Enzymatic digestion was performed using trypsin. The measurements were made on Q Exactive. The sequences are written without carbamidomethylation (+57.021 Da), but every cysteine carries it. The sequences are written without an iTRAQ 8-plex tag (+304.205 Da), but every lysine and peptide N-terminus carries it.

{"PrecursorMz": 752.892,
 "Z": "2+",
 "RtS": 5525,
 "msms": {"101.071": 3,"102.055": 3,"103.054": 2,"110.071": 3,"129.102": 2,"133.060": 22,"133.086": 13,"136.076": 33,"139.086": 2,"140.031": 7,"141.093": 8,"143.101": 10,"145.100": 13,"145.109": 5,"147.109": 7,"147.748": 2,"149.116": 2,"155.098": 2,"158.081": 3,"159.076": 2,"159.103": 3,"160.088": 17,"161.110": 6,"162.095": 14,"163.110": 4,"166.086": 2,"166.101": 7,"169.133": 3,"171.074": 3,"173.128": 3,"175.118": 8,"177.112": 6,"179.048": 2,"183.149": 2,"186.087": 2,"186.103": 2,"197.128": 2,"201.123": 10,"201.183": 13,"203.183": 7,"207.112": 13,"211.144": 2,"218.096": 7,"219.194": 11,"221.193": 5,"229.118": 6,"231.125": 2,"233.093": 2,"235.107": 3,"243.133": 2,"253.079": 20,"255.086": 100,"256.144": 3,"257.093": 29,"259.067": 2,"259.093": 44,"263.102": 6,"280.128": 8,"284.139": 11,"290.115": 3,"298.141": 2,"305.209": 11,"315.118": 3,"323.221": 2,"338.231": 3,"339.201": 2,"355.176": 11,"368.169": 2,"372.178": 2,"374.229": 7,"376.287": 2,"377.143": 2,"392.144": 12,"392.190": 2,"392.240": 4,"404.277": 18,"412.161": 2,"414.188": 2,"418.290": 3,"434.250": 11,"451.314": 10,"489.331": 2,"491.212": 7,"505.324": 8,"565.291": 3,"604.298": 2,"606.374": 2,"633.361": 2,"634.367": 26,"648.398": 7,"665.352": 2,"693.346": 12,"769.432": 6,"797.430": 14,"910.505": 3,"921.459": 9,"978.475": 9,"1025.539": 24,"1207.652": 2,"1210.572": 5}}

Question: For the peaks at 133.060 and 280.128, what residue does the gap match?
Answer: That is a gap of 147.068, so it matches phenylalanine (F) (residue mass 147.068).

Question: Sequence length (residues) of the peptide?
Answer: 10 residues in total.

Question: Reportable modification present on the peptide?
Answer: Negative.

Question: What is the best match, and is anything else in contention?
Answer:
1. SLEYLDLSFN | secure

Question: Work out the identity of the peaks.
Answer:
102.055,imm. E
133.060,y1
136.076,imm. Y
263.102,y2-NH3
280.128,y2
305.209,cleaved tag
392.240,b1
505.324,b2
606.374,a3
634.367,b3
769.432,a4
797.430,b4
910.505,b5
1025.539,b6
1207.652,b8-H2O

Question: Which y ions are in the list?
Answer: y1 and y2.

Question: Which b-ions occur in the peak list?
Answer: b1, b2, b3, b4, b5 and b6.

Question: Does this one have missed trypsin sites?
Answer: None were missed.